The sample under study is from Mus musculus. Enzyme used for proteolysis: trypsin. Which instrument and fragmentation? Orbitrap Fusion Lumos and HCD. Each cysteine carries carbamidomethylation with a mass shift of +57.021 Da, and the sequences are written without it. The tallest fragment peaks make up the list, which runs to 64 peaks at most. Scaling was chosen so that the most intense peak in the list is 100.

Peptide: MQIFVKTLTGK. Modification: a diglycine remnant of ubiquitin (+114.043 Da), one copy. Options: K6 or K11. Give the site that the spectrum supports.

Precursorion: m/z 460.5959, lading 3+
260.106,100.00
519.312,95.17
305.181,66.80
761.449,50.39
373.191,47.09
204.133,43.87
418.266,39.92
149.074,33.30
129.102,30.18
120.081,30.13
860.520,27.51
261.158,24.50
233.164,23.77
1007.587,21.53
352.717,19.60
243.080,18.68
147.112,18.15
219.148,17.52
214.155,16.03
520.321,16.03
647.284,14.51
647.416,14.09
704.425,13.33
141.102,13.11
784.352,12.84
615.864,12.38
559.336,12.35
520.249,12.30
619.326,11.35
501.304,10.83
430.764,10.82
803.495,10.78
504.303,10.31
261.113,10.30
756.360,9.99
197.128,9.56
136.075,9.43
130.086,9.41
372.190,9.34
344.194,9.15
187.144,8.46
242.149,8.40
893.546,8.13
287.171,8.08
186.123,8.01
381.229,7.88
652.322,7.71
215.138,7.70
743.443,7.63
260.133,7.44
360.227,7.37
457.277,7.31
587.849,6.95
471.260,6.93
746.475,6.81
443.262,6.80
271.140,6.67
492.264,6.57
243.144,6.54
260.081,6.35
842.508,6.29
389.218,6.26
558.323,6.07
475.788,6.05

The peptide is MQIFVK[+114.0429]TLTGK, with the modification on K6. A modification at K6 accounts for y2 at 204.133, y3 at 305.181 and y5 at 519.312, whereas one at K11 does not.

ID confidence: confident, 99%
Annotated peaks:
147.112	y1
204.133	y2
305.181	y3
418.266	y4
519.312	y5
761.449	y6
381.229	y6^2
860.520	y7
430.764	y7^2
1007.587	y8
504.303	y8^2
260.106	b2
373.191	b3
619.326	b5
129.102	y1-H2O
130.086	y1-NH3
186.123	y2-H2O
287.171	y3-H2O
501.304	y5-H2O
743.443	y6-H2O
842.508	y7-H2O
615.864	y10-H2O^2
243.080	b2-NH3
187.144	int. TL-CO
197.128	int. TL-H2O
214.155	int. QI-CO
215.138	int. TL
233.164	int. IF-CO
242.149	int. QI
261.158	int. IF
344.194	int. K[+114.0429]T
360.227	int. IFV
389.218	int. QIF
443.262	int. VK[+114.0429]T
457.277	int. K[+114.0429]TL
558.323	int. K[+114.0429]TLT
120.081	imm F